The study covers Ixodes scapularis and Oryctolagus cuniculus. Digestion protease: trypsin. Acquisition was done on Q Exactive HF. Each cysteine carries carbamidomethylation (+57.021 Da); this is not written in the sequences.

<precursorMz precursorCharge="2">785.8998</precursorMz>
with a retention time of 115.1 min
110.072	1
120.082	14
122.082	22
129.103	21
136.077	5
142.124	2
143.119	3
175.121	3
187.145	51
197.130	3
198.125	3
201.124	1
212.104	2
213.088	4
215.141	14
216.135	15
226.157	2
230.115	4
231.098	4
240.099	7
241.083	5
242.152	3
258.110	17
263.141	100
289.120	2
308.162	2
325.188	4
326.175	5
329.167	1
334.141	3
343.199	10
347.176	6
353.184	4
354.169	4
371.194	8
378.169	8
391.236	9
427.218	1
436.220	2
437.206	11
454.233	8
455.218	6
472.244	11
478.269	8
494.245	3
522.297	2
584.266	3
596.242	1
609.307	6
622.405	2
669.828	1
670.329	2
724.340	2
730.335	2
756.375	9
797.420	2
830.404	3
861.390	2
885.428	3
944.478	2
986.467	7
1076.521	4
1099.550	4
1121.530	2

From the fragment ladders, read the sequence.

Precursor m/z = 785.8998, charge = 2+, neutral mass = 1569.785 Da.

y fragments, read from the C-terminus, starting with one water and one proton (19.018):
y2 263.141: +244.123 = tentatively F + P, or L/I + M, order unknown
y3 391.236: +128.095 = K
y4 478.269: +87.033 = S
y5 609.307: +131.038 = M
y6 756.375: +147.068 = F
y7 885.428: +129.053 = E
y8 986.467: +101.039 = T
y9 1099.550: +113.083 = L/I
Delta mass, final y ion to intact peptide (MH+): 471.24 = a gap that this step does not resolve

Start at 1.007 (a proton) and follow the b series from the N-terminus:
b2 215.141: +214.134 = tentatively L/I + T, order unknown
b3 343.199: +128.058 = Q
b4 472.244: +129.045 = E

Reading, N- to C-terminus: [gap 214.134]QELTEFMSK[gap 244.123] (unresolved stretches are given as masses). Mass does not tell L from I, so L stands for either.

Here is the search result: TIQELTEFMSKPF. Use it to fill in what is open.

214.134 Da is TI, whose residues add up to 214.132.
244.123 Da is PF, whose residues add up to 244.121.
Whole peptide: calculated 1569.775 Da, measured 1569.785.

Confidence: 0.99
Assigned peaks: 120.082 -> immonium F; 187.145 -> a2; 197.130 -> b2-H2O; 198.125 -> int. SK-H2O; 213.088 -> int. TE-H2O; 215.141 -> b2; 216.135 -> int. SK; 226.157 -> int. KP; 230.115 -> int. QE-CO; 231.098 -> int. TE; 240.099 -> int. QE-H2O; 242.152 -> int. IQ; 258.110 -> int. QE; 263.141 -> y2; 325.188 -> b3-H2O; 326.175 -> b3-NH3; 329.167 -> int. MSK-H2O; 343.199 -> b3; 347.176 -> int. MSK; 353.184 -> int. IQE-H2O; 371.194 -> int. IQE; 378.169 -> int. TEF; 391.236 -> y3; 454.233 -> b4-H2O; 455.218 -> b4-NH3; 472.244 -> b4; 478.269 -> y4; 494.245 -> int. FMSK; 609.307 -> y5; 669.828 -> y11-H2O^2+; 670.329 -> y11-H2O^2+ isotope; 756.375 -> y6; 885.428 -> y7; 944.478 -> b8-H2O; 986.467 -> y8; 1099.550 -> y9